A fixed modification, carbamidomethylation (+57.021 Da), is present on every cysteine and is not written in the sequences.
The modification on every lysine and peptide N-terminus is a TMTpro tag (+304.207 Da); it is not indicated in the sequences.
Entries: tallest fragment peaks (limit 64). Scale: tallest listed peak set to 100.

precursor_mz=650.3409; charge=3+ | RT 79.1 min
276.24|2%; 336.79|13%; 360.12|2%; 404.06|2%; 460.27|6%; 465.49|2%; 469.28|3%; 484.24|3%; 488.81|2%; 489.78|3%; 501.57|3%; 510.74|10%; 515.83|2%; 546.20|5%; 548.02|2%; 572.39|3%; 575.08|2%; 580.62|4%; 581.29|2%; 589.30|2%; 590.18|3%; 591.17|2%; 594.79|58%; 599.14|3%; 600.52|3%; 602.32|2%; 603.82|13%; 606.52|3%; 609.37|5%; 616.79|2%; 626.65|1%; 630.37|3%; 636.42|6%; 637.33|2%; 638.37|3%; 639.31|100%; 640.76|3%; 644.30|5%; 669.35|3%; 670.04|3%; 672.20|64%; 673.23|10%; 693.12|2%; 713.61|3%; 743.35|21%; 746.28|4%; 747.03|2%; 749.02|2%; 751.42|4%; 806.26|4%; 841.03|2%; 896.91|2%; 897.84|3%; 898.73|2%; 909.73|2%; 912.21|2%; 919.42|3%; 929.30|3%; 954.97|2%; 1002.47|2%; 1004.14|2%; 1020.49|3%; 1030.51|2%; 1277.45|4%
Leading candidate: DCLILTWAPPSDTR
How sure: 99%
PTMs: only the fixed ones | Chemical formula: C80[13C]7H138N20[15N]2O26S | Theoretical neutral mass: 1948.0049 Da | Share of listed intensity explained: 71% | Cleavages seen: 6 of 13 | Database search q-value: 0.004 | Species: Homo sapiens | Precursor neutral mass: 1948.001 Da
Assigned peaks: 639.31 b8^2, 672.20 y6, 594.79 b7-18^2, 743.35 y7, 336.79 y6^2, 603.82 b7^2, 510.74 b6^2, 673.23 y6 M+1, 806.26 b4, 1277.45 b8, 919.42 b5, 929.30 y8, 1020.49 b6, 572.39 y10^2, 1002.47 b6-18, 1030.51 y9, 575.08 y5

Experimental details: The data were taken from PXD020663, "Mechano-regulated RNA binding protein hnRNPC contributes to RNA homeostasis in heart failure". Source species: Homo sapiens. Enzymatic digestion was performed using trypsin. Instrument: Orbitrap Fusion Lumos, CID. Fragment masses are of low resolution, good to about 0.5 m/z.